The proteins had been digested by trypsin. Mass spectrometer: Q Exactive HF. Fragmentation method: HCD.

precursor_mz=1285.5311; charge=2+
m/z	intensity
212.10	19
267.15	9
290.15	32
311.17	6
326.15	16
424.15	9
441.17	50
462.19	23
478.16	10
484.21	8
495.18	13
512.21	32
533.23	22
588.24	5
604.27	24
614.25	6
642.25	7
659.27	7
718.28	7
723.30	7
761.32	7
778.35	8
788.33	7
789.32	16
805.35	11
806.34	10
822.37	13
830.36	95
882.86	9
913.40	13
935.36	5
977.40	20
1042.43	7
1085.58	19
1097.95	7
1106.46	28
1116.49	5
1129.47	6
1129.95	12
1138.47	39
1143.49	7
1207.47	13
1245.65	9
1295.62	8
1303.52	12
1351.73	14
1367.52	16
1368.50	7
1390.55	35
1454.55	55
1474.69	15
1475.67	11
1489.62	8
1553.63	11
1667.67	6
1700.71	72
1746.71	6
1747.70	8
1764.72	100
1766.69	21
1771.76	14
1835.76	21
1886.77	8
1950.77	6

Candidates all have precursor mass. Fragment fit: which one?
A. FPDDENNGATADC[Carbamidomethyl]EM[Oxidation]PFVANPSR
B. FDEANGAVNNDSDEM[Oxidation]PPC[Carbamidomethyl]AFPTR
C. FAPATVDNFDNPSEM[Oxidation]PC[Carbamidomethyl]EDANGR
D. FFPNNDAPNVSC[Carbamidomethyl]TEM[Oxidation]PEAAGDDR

D
For the b and y ions, the match counts are 1 for A, 1 for B, 0 for C and 16 for D.

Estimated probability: 99%
Assigned peaks:
mz,ion
290.15,y2
462.19,y4
533.23,y5
604.27,y6
830.36,y8
977.40,y9
1367.52,y12
1454.55,y13
1553.63,y14
1667.67,y15
1764.72,y16
882.86,y16++
1835.76,y17
1950.77,y18
1138.47,y21++
806.34,b7
913.40,y9-CH4SO
1143.49,y11-CH4SO
1303.52,y12-CH4SO
1390.55,y13-CH4SO
1489.62,y14-CH4SO
1700.71,y16-CH4SO
1746.71,y16-H2O
1747.70,y16-NH3
1771.76,y17-CH4SO
1886.77,y18-CH4SO
1106.46,y21-CH4SO++
1129.47,y21-H2O++
1129.95,y21-NH3++
718.28,b6-NH3
788.33,b7-H2O
789.32,b7-NH3
267.15,a2
778.35,a7
212.10,internal PN
311.17,internal PNV
326.15,internal PNN
441.17,internal PNND
478.16,internal SC[Carbamidomethyl]TE
512.21,internal PNNDA